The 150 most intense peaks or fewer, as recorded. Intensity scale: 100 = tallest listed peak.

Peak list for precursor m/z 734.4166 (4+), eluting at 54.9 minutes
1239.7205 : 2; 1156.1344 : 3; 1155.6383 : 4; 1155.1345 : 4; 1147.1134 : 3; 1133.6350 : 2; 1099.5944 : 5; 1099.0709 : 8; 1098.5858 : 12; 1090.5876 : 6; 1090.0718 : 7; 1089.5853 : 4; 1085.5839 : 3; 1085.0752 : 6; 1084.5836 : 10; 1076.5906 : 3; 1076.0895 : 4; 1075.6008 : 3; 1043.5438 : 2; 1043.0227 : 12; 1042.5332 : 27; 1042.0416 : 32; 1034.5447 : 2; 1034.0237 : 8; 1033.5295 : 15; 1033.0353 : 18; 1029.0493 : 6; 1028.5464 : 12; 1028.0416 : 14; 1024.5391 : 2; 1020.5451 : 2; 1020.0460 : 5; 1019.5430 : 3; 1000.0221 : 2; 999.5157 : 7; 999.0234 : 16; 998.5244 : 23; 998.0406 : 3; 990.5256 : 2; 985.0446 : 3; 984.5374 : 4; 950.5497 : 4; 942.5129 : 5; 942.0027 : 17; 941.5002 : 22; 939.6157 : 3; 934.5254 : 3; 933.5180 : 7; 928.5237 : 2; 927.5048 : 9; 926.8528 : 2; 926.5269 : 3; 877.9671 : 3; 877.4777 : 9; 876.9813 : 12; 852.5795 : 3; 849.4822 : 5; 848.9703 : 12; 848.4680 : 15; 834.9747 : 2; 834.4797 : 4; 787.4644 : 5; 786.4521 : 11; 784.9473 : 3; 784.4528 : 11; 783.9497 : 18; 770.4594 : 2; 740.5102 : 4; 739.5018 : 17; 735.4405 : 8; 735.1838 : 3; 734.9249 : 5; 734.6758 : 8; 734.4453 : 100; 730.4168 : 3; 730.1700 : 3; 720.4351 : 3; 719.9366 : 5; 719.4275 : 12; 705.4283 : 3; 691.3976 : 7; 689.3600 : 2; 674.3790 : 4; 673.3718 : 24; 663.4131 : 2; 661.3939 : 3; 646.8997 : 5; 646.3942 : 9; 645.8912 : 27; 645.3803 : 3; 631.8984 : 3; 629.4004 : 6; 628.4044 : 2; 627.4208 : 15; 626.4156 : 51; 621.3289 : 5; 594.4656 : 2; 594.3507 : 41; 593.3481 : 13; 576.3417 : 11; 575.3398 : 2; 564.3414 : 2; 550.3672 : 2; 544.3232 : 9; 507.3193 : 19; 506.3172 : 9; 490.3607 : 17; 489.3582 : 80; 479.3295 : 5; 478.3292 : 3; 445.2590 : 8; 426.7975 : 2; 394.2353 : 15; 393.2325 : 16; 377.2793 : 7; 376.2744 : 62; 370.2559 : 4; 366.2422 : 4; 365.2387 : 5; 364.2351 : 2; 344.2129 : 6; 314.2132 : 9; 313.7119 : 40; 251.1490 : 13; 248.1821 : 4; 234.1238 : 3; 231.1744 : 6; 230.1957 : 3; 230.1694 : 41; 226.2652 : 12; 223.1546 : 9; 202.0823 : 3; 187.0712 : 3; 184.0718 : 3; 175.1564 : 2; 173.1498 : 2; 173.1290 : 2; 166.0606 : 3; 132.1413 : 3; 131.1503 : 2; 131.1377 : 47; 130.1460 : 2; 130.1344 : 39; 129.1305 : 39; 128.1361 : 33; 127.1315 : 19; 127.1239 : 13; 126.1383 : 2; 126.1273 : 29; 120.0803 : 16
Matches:
* RLEMARLQLAYIC[+57.0215]AQHQLIHLK[+229.1629] - highly likely, 85%
Calculated mass: 2933.6411 Da
Precursor error: -1.3 ppm
Intensity explained: 47%
Bond coverage: 7 of 21
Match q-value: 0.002
Source protein: HAUS augmin-like complex subunit 3 (HAUS3, Q68CZ6)
Taxon: Homo sapiens
Annotation: y(1) 376.27, y(2) 489.36, y(3) 626.42, y(3)^2 313.71, y(4) 739.50, y(4)^2 370.26, y(5) 852.58, y(5)^2 426.80, y(12)^2 876.98, b(11)^2 673.37, b(17)^2 1042.04, b(18)^2 1098.59, b(19)^2 1155.13, y(10)-NH3^2 730.42, b(17)-H2O^2 1033.04, b(18)-H2O^2 1089.59, b(18)-NH3^2 1090.07, prec-NH3^4 730.17, internal LIH 364.24, tag ion 230.17, reporter 126.13, reporter 127.12, reporter 127.13, reporter 128.14, reporter 129.13, reporter 130.13, reporter 130.15, reporter 131.14, reporter 131.15, reporter 13C 132.14, tag ion 13C 231.17, y(3)^2 13C 314.21, y(1) 13C 377.28, y(2) 13C 490.36, y(3) 13C 627.42, y(4) 13C 740.51, y(12)^2 13C 877.48, b(17)-H2O^2 13C 1033.53, b(17)-H2O^2 13C2 1034.02, b(19)^2 13C 1155.64, b(19)^2 13C2 1156.13

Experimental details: organism=Homo sapiens. Peptides were produced with trypsin as the protease. Instrument: Orbitrap Fusion; fragmentation: HCD.